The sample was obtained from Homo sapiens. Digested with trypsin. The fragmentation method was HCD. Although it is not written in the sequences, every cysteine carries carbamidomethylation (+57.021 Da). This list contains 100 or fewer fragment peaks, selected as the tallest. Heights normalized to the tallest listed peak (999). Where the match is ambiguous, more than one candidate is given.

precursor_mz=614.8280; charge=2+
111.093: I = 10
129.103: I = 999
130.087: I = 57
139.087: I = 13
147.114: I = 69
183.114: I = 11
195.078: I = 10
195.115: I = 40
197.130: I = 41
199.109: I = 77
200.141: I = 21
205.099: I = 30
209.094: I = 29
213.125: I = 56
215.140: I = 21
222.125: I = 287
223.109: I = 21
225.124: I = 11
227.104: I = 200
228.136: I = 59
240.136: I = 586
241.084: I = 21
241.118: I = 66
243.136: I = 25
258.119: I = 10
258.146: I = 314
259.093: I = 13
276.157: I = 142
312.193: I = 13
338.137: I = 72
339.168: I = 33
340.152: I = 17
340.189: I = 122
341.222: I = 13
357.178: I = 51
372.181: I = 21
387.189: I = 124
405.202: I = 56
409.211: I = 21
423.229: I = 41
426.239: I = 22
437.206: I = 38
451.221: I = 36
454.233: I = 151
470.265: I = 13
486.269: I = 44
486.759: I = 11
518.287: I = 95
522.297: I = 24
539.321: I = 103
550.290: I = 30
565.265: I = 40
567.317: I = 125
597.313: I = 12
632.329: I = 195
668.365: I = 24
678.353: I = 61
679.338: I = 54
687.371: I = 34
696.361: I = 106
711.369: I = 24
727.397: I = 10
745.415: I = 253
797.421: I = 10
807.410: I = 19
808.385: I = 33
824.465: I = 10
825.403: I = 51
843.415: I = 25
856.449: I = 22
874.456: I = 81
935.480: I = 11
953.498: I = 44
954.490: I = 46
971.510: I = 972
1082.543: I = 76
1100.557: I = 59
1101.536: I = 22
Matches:
- KEPEINIEEK, probability 0.99
Modifications: none | Molecular formula: C53H89N13O20 | Monoisotopic mass: 1227.6347 Da | Intensity explained: 80% | Bonds covered: 9 of 9 | Protein match: Protocadherin-20 (PCDH20, Q8N6Y1) | Residues: 859-868 | Organism: Homo sapiens | Measured neutral mass: 1227.641 Da
Fragment ions:
129.103  y1-H2O
130.087  y1-NH3
147.114  y1
199.109  internal EP-CO
200.141  internal IN-CO
209.094  internal EP-H2O
215.140  internal EI-CO
225.124  internal EI-H2O
227.104  internal EP
228.136  internal IN
240.136  b2-H2O
241.084  internal EE-H2O
241.118  b2-NH3
243.136  internal EI
258.146  b2
259.093  internal EE
276.157  y2
339.168  internal EIN-H2O
340.189  internal PEI
341.222  internal INI
357.178  internal EIN
372.181  internal IEE
387.189  y3-H2O
405.202  y3
454.233  internal PEIN
470.265  internal EINI
518.287  y4
567.317  internal PEINI
632.329  y5
696.361  internal PEINIE
711.369  b6
727.397  y6-H2O
745.415  y6
824.465  b7
856.449  y7-H2O
874.456  y7
935.480  b8-H2O
953.498  b8
954.490  y8-NH3
971.510  y8
1082.543  b9
1100.557  y9